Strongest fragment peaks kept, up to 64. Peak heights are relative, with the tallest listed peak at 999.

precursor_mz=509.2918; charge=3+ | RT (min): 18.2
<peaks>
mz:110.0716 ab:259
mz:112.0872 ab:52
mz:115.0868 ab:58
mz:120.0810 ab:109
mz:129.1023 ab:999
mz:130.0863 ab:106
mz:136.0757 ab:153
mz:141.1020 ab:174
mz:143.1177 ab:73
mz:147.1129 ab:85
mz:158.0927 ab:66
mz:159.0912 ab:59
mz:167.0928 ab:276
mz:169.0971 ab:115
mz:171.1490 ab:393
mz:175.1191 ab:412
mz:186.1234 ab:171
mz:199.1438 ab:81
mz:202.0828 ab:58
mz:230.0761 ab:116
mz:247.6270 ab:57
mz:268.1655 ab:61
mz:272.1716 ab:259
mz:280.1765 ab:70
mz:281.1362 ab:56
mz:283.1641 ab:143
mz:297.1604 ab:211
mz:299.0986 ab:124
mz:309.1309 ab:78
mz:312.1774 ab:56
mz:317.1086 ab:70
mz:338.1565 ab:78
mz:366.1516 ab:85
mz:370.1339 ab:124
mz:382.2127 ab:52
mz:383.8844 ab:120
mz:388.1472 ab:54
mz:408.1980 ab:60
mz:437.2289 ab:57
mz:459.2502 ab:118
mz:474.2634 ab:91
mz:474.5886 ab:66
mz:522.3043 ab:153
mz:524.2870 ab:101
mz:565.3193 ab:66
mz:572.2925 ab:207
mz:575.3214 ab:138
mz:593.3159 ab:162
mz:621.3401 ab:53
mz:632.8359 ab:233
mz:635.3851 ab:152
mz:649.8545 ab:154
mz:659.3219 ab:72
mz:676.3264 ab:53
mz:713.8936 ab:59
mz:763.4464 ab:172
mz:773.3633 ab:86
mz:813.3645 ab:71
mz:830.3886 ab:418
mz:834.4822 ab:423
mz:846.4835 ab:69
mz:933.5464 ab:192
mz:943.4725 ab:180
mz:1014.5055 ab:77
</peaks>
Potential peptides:
1) VKGGGH(cam)VAQIYAIR	0.60
2) VK(cam)GGGHVAQIYAIR	0.10
3) (cam)-VKGGGHVAQIYAIR	0.05
4) something unlisted	0.25
Positional isomers that this scan does not fully resolve.
Neutral mass: 1524.854 Da
Peak assignments (first sequence):
- Imm-H, 110.0716
- Imm-R-NH3, 112.0872
- Imm-Y, 136.0757
- y1-NH3+, 158.0927
- y1+, 175.1191
- b3-NH3+, 268.1655
- b6++, 297.1604
- internal-GGH(cam), 309.1309
- internal-GGGH(cam), 366.1516
- b8++, 382.2127
- internal-GGH(cam)V, 408.1980
- y4+, 522.3043
- a6+, 565.3193
- b6+, 593.3159
- y11++, 621.3401
- y5+, 635.3851
- y12++, 649.8545
- y13++, 713.8936
- y6+, 763.4464
- y7+, 834.4822
- y8+, 933.5464

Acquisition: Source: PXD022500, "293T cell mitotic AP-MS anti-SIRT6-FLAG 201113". Sample species: Homo sapiens. The sample: strain: HEK293T; material: cells; treatment: paclitaxel (mitotic arrest); time: mitosis; medium: DMEM with 10% fetal bovine serum; extract: anti-FLAG immunoprecipitation, in-gel digest. Cleaved with trypsin. The spectra come from Q Exactive HF, and fragmentation was by HCD.